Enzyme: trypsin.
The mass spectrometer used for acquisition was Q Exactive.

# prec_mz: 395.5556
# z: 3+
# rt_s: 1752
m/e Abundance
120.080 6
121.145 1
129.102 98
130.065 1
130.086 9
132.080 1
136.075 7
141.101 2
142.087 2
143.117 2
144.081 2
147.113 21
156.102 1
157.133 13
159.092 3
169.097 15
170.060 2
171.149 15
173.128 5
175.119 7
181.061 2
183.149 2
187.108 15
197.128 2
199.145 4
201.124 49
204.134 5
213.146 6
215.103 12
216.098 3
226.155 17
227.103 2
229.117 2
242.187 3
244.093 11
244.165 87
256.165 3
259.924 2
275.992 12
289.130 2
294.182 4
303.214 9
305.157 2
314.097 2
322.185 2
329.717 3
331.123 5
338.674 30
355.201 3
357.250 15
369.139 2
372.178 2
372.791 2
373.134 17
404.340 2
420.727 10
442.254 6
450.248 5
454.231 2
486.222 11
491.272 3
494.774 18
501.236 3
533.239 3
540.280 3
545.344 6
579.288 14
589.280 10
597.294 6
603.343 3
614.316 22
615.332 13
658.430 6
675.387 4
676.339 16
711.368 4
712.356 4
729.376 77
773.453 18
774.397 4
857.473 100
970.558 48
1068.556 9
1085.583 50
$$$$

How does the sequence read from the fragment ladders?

Precursor m/z 395.5556 at 3+ works out to 1183.645 Da neutral mass.

y series, C-terminal residue first, counted from water plus a proton (19.018):
y1 147.113: +128.095 = K
y2 244.165: +97.052 = P
y3 357.250: +113.085 = L/I
y5 615.332: +258.082 = a gap consistent with E + E
y6 729.376: +114.044 = N
y7 857.473: +128.097 = K
y8 970.558: +113.085 = L/I
y9 1085.583: +115.025 = D
MH+ exceeds the last y ion by 99.07, corresponding to V

Sequence with mass gaps: VDLKN(258.082 Da)LPK. L stands for leucine or isoleucine, which have the same mass.

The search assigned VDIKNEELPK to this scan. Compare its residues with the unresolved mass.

Gap 258.082 -> EE (258.085)
Calculated mass 1183.645 Da; observed 1183.645 Da.

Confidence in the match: confident, 99%
Peak labels:
147.113	y1
244.165	y2
357.250	y3
615.332	y5
729.376	y6
857.473	y7
970.558	y8
1085.583	y9
215.103	b2
129.102	y1-H2O
130.086	y1-NH3
226.155	y2-H2O
711.368	y6-H2O
712.356	y6-NH3
420.727	y7-NH3^2
1068.556	y9-NH3
187.108	a2
201.124	internal DI-CO
216.098	internal NE-CO
229.117	internal DI
242.187	internal IK
244.093	internal NE
372.178	internal EEL
373.134	internal NEE
486.222	internal NEEL